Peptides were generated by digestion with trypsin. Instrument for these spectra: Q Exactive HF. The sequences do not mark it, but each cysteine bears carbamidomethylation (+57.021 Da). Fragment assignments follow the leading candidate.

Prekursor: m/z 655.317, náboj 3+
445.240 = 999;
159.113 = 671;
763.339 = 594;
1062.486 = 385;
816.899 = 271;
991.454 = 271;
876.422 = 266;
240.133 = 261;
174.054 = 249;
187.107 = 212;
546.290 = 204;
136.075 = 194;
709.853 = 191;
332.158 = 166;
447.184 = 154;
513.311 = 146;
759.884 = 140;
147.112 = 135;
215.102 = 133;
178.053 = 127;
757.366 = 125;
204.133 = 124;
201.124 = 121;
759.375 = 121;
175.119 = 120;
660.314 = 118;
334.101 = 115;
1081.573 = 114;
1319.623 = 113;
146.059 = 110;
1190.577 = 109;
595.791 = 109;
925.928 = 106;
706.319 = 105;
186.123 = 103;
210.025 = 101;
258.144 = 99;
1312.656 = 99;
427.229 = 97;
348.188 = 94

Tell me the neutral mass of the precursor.
1962.929 Da, i.e. (m/z − 1.00728) × 3.

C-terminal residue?
Lysine (K)

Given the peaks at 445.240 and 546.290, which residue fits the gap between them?
The gap is 101.050, which matches threonine (T), residue mass 101.048.

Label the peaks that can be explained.
- 147.112: y1 +K
- 204.133: y2 +G
- 348.188: y4 +GS
- 445.240: y5 +P
- 546.290: y6 +T
- 706.319: y7 +C
- 763.339: y8 +G
- 876.422: y9 +I
- 991.454: y10 +D
- 1062.486: y11 +A
- 1190.577: y12 +K
- 595.791: y12(2+)
- 1319.623: y13 +E
- 660.314: y13(2+)
- 709.853: y14(2+) +V
- 759.375: y15(2+) +V
- 816.899: y16(2+) +D
- 925.928: y17(2+) +W(diox)
- 332.158: b2 +IW(diox)
- 447.184: b3 +D
- 186.123: y2-H2O
- 187.107: y2-NH3
- 427.229: y5-H2O
- 215.102: internal-DV
- 240.133: internal-EK-H2O
- 258.144: internal-EK
- 334.101: internal-W(diox)D

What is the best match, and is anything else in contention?
1. IW(diox)DVVEKADIGCTPGSGK (confidence 90%)

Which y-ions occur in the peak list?
y1, y2, y4, y5, y6, y7, y8, y9, y10, y11, y12, y13, y14, y15, y16 and y17.